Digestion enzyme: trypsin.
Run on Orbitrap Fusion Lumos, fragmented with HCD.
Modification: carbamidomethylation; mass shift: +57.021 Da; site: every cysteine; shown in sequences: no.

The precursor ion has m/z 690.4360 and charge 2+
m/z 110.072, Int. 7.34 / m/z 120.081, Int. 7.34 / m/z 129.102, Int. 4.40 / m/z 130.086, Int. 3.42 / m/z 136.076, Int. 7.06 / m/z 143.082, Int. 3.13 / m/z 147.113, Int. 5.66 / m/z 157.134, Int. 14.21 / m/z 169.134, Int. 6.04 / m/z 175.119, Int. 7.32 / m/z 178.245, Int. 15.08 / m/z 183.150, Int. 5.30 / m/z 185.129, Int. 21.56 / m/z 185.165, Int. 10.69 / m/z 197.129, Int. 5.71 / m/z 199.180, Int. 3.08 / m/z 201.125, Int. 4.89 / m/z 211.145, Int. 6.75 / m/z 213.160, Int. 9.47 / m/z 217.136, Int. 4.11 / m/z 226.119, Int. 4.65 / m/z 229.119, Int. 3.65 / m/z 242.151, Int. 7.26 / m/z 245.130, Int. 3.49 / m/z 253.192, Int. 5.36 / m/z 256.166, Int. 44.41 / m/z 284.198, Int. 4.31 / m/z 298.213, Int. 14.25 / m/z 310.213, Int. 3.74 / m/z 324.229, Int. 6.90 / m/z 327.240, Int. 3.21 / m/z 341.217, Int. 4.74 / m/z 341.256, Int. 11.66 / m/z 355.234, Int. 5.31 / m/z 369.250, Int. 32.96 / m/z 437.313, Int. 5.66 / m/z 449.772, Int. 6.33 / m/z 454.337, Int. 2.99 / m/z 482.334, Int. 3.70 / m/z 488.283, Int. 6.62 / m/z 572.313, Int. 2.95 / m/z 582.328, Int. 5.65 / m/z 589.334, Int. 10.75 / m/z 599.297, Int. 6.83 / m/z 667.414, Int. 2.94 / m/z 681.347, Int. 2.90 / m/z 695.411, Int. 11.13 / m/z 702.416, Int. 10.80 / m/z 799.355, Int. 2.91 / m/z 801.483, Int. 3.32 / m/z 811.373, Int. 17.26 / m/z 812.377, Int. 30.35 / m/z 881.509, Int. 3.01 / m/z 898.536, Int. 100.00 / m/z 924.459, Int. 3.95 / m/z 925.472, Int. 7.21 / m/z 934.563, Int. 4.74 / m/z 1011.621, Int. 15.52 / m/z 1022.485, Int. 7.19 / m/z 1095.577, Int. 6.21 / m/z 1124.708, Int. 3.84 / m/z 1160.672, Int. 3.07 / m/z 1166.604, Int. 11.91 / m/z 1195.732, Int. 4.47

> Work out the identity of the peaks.
129.102 (y1-H2O); 130.086 (y1-NH3); 147.113 (y1); 157.134 (a2); 169.134 (int. PV-CO); 183.150 (int. LP-CO); 185.129 (b2); 185.165 (int. VL-CO); 197.129 (int. PV); 211.145 (int. LP); 213.160 (int. VL); 256.166 (b3); 298.213 (int. LAL); 310.213 (int. LPV); 324.229 (int. LLP); 341.256 (a4); 369.250 (b4); 449.772 (y9++); 454.337 (a5); 482.334 (b5); 488.283 (y5); 582.328 (int. PVLTGN); 589.334 (y6); 702.416 (y7); 801.483 (y8); 881.509 (y9-NH3); 898.536 (y9); 1011.621 (y10); 1124.708 (y11); 1195.732 (y12)

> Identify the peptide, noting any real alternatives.
ALALLPVLTGNIGK (prob. 99%)

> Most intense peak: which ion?
Identity of m/z 898.536: y9 - the last 9 residues (PVLTGNIGK), charge 1+.

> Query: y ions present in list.
y1, y5, y6, y7, y8, y9, y10, y11 and y12.

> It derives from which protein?
Respiratory nitrate reductase alpha subunit apoprotein (Moth_1908, Q2RH81), residues 454 to 467 (other genes whose proteins hold it: 2).